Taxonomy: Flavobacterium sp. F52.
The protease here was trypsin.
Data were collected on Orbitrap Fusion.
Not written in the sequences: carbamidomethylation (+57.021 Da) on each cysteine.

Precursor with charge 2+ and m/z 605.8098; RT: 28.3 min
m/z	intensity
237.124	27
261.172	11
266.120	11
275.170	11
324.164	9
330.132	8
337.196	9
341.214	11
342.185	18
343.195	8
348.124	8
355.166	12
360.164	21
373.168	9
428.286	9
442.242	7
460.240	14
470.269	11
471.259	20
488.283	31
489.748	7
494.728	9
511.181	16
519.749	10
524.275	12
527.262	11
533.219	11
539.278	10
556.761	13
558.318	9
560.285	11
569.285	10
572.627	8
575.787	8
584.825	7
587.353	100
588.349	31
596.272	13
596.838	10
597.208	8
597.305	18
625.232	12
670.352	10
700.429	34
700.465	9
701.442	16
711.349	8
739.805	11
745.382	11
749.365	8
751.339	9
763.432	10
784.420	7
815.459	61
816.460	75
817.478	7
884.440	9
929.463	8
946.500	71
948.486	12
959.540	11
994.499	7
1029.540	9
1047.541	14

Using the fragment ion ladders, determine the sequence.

With m/z 605.8098 and charge 2+, the precursor has a neutral mass of 1209.605 Da.

y ions read from the C-terminal end; the starting point is water plus a proton (19.018):
y 488.283: +469.265 = a gap of unknown composition
y 587.353: +99.070 = V
y 700.429: +113.076 = L/I
y 815.459: +115.030 = D
y 946.500: +131.041 = M
y 1047.541: +101.041 = T
Remaining mass between the last y ion and MH+: 163.07 = Y

Reading, N- to C-terminus: YTMDLV<469.265> (unresolved stretches are given as masses). I and L are not distinguished.

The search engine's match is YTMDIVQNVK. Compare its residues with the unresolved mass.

Gap 469.265 -> QNVK (469.265)
Calculated mass 1209.606 Da; observed 1209.605 Da.

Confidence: 99%
Explained peaks: y4 (488.28); y5 (587.35); y6 (700.43); y7 (815.46); y8 (946.50); y9 (1047.54); y9²⁺ (524.28); b4 (511.18); y3-NH3 (343.20); y4-H2O (470.27); y4-NH3 (471.26); y8-NH3 (929.46); y9-H2O (1029.54); a2 (237.12); p-NH3²⁺ (597.31); internal IVQ (341.21)